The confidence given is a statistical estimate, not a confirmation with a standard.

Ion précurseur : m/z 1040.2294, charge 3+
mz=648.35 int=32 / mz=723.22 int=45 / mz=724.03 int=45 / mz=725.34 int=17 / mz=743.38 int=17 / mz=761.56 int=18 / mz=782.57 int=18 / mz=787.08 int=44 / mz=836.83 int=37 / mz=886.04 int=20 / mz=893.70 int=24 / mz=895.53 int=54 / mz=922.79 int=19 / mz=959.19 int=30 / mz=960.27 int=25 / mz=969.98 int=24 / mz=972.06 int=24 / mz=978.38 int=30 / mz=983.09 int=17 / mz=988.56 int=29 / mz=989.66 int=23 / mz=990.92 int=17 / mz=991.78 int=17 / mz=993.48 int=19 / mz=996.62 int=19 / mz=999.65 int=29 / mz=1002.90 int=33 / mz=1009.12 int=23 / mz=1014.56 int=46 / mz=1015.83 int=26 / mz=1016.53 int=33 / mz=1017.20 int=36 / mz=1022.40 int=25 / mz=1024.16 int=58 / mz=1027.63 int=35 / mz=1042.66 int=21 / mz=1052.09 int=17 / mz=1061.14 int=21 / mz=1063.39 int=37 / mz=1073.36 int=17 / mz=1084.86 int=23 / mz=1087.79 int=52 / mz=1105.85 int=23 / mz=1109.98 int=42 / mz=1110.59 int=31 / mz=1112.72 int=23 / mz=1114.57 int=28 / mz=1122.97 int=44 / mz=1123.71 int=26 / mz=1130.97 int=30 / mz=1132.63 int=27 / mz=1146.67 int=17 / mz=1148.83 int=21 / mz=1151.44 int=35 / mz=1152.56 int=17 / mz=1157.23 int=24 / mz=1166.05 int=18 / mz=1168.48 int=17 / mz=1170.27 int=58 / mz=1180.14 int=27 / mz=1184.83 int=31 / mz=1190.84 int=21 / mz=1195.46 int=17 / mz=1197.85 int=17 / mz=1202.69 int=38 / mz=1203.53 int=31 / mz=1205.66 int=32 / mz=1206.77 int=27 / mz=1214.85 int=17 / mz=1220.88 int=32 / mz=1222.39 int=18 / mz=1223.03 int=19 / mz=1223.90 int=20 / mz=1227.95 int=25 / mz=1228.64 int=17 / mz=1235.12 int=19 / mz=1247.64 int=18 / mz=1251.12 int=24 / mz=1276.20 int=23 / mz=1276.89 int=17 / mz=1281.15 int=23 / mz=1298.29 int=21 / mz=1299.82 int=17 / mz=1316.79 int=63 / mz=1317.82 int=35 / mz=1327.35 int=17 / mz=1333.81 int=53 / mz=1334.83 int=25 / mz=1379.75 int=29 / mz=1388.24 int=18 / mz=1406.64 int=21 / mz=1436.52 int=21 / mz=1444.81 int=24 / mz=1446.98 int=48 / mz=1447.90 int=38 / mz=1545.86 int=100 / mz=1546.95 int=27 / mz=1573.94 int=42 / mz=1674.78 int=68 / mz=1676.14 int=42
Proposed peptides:
#1 [Gln->pyro-Glu]-QRIESQGLFYQLVEKNDVNLISEAITK | very strong
Calculated mass: 3117.6346 Da | Mass error: +10.2 ppm | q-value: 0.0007 | Source protein: transketolase (tkt, Q4A9Q9) | Neutral mass: 3117.666 Da | Order taken from the database: Q1-Q6, S22-A24, T26-K27
Fragment annotation: 648.35 y6; 723.22 y13 2+; 725.34 b6; 761.56 y7; 782.57 b7; 836.83 y15 2+; 895.53 b8; 959.19 b16 2+; 988.56 y9; 989.66 y9 13C; 1016.53 b17 2+; 1042.66 b9; 1087.79 y10; 1112.72 y19 2+; 1122.97 b19 2+; 1197.85 y21 2+; 1202.69 y11; 1203.53 y11 13C; 1205.66 b10; 1206.77 b10 13C; 1316.79 y12; 1317.82 y12 13C; 1333.81 b11; 1334.83 b11 13C; 1379.75 b24 2+; 1436.52 b25 2+; 1444.81 y13; 1545.86 b13; 1546.95 b13 13C; 1573.94 y14

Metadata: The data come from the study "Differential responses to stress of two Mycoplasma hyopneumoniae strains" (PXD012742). Species in the dataset: Mesomycoplasma hyopneumoniae J and Mesomycoplasma hyopneumoniae 7448. Experimental condition: strain: 7448; treatment: control (no stress). Protein cleavage by trypsin. Instrument and fragmentation method: LTQ Orbitrap Elite, CID. MS2 resolution: low (0.5 m/z tolerance).